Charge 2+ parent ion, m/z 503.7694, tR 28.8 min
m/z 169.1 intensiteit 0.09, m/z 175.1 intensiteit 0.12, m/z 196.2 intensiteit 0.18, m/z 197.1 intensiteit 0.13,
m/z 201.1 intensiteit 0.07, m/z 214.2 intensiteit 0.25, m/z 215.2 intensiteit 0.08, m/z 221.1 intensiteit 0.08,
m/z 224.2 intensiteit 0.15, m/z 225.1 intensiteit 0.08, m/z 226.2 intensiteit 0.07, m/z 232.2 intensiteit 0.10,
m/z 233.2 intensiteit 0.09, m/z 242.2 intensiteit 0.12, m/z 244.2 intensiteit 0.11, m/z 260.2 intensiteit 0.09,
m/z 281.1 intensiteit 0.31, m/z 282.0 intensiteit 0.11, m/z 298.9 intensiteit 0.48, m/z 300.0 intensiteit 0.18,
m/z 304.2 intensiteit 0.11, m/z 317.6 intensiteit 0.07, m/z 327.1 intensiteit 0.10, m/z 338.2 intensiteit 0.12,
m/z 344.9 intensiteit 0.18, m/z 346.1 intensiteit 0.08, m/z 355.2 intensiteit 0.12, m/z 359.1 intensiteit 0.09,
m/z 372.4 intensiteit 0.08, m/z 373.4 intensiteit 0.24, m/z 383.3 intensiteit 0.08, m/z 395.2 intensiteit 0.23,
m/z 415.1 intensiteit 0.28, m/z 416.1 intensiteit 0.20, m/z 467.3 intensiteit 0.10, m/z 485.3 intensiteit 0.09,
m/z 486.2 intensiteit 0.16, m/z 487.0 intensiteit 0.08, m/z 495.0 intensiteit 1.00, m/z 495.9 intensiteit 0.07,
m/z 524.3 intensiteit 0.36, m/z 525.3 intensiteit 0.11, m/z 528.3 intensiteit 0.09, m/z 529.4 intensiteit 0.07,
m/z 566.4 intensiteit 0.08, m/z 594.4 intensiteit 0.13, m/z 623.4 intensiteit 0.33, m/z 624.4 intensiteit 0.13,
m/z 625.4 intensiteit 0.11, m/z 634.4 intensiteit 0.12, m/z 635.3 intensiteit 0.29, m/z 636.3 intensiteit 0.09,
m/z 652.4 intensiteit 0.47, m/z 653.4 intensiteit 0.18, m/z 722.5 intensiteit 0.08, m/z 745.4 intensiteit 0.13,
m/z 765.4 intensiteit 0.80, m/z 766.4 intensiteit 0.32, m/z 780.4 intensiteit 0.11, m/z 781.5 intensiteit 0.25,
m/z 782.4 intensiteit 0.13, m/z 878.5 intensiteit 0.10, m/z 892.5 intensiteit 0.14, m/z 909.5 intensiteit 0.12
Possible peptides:
1) QLLQEYGR (0.99)
PTMs: none
Formula: C44H71N13O14
Mass error: -0.1 ppm
Bonds covered: 7 of 7
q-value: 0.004
Order taken from the database: none
Ions assigned: precursor-H2O^2 495.0; y6 765.4; y5 652.4; y4 524.3; y6 13C 766.4; y5-NH3 635.3; a2 or y2-H2O 214.2; y3 395.2; y5 13C 653.4; b2-H2O 224.2; b5-H2O 594.4; b3 355.2; b2 242.2; y1 175.1; b3-NH3 338.2; y4 13C 525.3; y7 878.5; a3 or y5^2 327.1; y2 232.2; y5-NH3 13C 636.3; y6^2 383.3; y5-H2O^2 317.6

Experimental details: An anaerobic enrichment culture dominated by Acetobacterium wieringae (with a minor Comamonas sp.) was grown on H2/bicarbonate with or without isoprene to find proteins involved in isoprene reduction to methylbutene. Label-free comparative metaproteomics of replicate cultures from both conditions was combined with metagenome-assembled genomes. Sample details: organism: enrichment culture (Acetobacterium wieringae and Comamonas sp.); material: cells; medium: H2/bicarbonate minimal medium; treatment: isoprene; time: 10 days. The peptides result from digestion with trypsin. The spectra come from Orbitrap Fusion Lumos, and fragmentation was by HCD. The fragment scans are low resolution (about ±0.5 m/z).